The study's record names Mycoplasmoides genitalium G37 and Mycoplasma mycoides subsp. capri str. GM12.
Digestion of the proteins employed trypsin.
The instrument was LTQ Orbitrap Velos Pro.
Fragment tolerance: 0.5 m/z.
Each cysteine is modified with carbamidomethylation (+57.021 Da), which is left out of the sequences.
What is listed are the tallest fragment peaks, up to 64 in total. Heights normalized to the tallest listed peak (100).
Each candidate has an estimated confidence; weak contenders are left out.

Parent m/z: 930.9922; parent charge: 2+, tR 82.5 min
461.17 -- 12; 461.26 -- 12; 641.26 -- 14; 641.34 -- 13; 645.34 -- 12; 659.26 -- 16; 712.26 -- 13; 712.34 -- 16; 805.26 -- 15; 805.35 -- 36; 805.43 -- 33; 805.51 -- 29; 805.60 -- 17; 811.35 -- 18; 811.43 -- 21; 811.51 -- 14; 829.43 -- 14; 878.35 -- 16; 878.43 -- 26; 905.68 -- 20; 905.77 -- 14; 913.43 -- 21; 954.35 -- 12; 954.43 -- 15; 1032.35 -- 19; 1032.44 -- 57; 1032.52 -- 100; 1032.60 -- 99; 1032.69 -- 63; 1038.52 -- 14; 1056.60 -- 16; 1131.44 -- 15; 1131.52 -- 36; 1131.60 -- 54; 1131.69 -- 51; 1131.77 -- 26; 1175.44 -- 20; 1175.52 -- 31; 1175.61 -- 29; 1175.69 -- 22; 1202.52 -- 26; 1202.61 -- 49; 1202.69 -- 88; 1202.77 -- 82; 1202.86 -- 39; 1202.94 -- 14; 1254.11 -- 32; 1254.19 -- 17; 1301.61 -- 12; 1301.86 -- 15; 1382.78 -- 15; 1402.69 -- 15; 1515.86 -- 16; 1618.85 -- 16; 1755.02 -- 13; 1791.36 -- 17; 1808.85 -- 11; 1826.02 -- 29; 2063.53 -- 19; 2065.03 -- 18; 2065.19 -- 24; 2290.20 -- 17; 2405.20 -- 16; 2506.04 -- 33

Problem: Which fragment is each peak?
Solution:
ion	m/z
y4	461.17
y6	645.34
y7	805.35
y9	1032.52
y10	1131.60
y11	1202.69
y12	1301.86
y13	1402.69
y15	1618.85
b6	659.26
b8	829.43
b10	1056.60
b6-H2O	641.26
b7-H2O	712.34
b8-H2O	811.43
b10-H2O	1038.52
b13-H2O	1382.78

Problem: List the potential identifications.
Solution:
1. LESETVAVNICAINSIK: near certain